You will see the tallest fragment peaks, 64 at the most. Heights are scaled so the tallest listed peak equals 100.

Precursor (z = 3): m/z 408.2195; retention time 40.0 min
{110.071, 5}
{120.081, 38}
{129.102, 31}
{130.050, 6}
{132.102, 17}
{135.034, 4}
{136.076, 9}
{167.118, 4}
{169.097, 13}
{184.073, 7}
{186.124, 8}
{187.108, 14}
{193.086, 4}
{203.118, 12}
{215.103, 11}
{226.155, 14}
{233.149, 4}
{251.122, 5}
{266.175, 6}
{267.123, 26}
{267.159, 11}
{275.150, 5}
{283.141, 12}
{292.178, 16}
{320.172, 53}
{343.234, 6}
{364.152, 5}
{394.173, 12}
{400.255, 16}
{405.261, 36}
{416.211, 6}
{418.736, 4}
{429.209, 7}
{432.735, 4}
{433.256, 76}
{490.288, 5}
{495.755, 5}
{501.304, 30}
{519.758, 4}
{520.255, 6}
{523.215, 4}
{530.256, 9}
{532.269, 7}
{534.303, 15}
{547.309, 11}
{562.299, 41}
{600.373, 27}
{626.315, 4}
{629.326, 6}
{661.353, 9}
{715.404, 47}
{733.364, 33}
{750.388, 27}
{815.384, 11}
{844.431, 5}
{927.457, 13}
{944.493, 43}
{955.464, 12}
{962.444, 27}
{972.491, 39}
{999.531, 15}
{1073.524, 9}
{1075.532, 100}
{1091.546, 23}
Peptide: RYLENGKETL - 0.99
Monoisotopic mass: 1221.6354 Da
Bonds covered: 7 of 9
Marked peaks: 132.102 [y1]; 136.076 [Y immonium]; 233.149 [y2]; 292.178 [a2]; 320.172 [b2]; 405.261 [a3]; 429.209 [internal-ENGK]; 433.256 [b3]; 490.288 [y4]; 495.755 [b8 2+]; 534.303 [a4]; 547.309 [y5]; 562.299 [b4]; 661.353 [y6]; 733.364 [b6]; 844.431 [b7-NH3]; 972.491 [b8-H2O]; 1091.546 [b9]

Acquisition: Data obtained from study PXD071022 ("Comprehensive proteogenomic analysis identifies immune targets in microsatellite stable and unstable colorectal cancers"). The sample is from Homo sapiens. Sample details: material: primary tumor tissue (large intestine); clinical group: colorectal adenocarcinoma; extract: HLA class I peptides (W6/32 immunoprecipitation). Undigested sample; no protease applied. The mass spectrometer used for acquisition was Orbitrap Ascend.